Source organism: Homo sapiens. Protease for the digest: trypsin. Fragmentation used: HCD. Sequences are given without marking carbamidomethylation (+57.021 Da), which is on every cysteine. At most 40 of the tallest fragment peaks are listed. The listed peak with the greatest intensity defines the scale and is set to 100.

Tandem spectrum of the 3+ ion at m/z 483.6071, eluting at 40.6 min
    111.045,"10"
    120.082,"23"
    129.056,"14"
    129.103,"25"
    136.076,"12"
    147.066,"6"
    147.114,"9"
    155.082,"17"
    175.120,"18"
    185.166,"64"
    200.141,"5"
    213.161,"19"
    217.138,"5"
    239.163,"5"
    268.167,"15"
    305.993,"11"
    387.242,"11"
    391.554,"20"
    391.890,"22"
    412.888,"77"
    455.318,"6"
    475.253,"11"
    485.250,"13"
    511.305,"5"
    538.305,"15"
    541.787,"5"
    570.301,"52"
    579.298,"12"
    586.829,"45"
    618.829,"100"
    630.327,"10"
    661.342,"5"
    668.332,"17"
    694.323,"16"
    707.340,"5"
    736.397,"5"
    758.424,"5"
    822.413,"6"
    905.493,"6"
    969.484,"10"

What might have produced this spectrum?
LVPGLFKDEM(+15.99)KR [secure, 99%]

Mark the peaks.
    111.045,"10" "?"
    120.082,"23" "F immonium"
    129.056,"14" "?"
    129.103,"25" "?"
    136.076,"12" "?"
    147.066,"6" "?"
    147.114,"9" "?"
    155.082,"17" "int PG"
    175.120,"18" "y1"
    185.166,"64" "a2"
    200.141,"5" "?"
    213.161,"19" "b2"
    217.138,"5" "?"
    239.163,"5" "?"
    268.167,"15" "int PGL"
    305.993,"11" "?"
    387.242,"11" "?"
    391.554,"20" "?"
    391.890,"22" "?"
    412.888,"77" "y10 3+"
    455.318,"6" "?"
    475.253,"11" "?"
    485.250,"13" "y7 2+"
    511.305,"5" "?"
    538.305,"15" "y9-CH4SO 2+"
    541.787,"5" "y8 2+"
    570.301,"52" "y9 2+"
    579.298,"12" "y4"
    586.829,"45" "y10-CH4SO 2+"
    618.829,"100" "y10 2+"
    630.327,"10" "y5-CH4SO"
    661.342,"5" "?"
    668.332,"17" "?"
    694.323,"16" "y5"
    707.340,"5" "?"
    736.397,"5" "?"
    758.424,"5" "y6-CH4SO"
    822.413,"6" "y6"
    905.493,"6" "y7-CH4SO"
    969.484,"10" "y7"